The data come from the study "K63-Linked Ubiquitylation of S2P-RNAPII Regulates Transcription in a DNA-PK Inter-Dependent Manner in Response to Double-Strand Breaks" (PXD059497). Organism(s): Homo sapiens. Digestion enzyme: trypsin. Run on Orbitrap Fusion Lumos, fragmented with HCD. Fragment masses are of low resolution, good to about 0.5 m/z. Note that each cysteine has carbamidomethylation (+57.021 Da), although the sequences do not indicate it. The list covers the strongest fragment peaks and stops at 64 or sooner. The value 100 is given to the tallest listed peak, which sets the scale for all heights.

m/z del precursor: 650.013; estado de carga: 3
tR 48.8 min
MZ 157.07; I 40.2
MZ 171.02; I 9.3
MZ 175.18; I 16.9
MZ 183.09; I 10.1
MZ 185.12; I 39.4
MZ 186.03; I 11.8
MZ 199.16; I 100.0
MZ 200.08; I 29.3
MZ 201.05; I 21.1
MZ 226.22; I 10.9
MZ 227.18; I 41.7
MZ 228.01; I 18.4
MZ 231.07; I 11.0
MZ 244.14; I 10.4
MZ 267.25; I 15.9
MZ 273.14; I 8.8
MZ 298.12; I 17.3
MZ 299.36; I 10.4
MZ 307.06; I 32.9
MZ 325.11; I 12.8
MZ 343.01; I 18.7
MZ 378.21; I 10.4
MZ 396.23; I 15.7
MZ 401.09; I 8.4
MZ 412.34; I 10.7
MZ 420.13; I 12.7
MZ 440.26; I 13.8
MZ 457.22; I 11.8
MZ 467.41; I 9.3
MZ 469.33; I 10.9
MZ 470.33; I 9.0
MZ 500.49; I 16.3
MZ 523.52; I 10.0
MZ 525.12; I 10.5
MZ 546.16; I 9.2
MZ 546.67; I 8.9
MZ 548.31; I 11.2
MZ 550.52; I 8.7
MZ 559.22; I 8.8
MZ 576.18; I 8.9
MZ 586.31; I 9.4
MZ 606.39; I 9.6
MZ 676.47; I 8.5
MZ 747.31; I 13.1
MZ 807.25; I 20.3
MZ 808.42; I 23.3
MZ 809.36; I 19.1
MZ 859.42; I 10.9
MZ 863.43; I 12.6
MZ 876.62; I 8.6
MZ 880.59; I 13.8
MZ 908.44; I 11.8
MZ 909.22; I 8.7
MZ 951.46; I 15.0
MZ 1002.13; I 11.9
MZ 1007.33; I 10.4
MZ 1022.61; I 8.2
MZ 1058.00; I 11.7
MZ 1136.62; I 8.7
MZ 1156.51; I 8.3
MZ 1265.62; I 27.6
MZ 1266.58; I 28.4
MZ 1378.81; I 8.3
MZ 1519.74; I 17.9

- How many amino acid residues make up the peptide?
  Number of residues: 17.

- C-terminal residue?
  K, lysine.

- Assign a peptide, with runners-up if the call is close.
  LLASANLEEVTMKQICK
ID confidence: high

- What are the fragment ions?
  * 199.16 = a2
* 227.18 = b2
* 298.12 = b3
* 307.06 = y2
* 420.13 = y3
* 548.31 = y4
* 676.47 = y5
* 747.31 = y12(2+)
* 807.25 = y6
* 908.44 = y7
* 1007.33 = y8
* 1136.62 = y9
* 1265.62 = y10
* 1378.81 = y11

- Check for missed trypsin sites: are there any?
  The enzyme failed to cut after K13, giving a count of 1.

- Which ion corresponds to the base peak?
  mz=199.16; ion=a2; description=the first 2 residues (LL), charge 1+, minus CO

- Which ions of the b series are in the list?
  b2 and b3.

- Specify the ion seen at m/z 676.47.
  That's y5 at m/z 676.47, in other words the last 5 residues (KQICK), charge 1+.